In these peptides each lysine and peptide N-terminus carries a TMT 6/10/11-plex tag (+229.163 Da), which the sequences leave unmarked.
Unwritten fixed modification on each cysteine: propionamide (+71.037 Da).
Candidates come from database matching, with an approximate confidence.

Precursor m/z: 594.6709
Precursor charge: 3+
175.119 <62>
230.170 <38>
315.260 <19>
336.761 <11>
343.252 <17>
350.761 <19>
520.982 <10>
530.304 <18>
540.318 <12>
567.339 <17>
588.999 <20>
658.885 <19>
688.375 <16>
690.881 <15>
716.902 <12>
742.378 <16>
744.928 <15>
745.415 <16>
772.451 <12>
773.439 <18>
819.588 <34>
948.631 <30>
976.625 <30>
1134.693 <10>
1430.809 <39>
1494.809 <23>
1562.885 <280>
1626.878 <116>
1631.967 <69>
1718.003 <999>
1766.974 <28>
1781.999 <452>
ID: IKFEM[Oxidation]EQNLR (prob. 0.90)
Modified residues: oxidation on M5 | Monoisotopic mass: 1780.9911 Da | Error: -0.1 ppm | Bond coverage: 7 of 9 | Measured neutral mass: 1780.991 Da | Residues whose order the peaks leave open: F3-E4, M5-E6
Assignments:
mz,ion
175.119,y1
530.304,y4
343.252,b1
350.761,b2²⁺
976.625,b4
690.881,b7²⁺
1494.809,b8
1430.809,b8-CH4SO
315.260,a1
819.588,a3
948.631,a4
588.999,parent-NH3³⁺
1781.999,parent
230.170,tag ion

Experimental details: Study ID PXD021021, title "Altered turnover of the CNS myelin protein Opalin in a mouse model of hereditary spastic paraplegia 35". The sample material stems from Mus musculus. Experimental condition: material: brain myelin; mixed conditions: wild type and FA2H knockout at 6, 13 and 17 months. Proteolytic enzyme: trypsin. MS/MS acquired on LTQ Orbitrap Velos. The peak lists were processed by MaxQuant, which moves fragments of known charge to their 1+ m/z.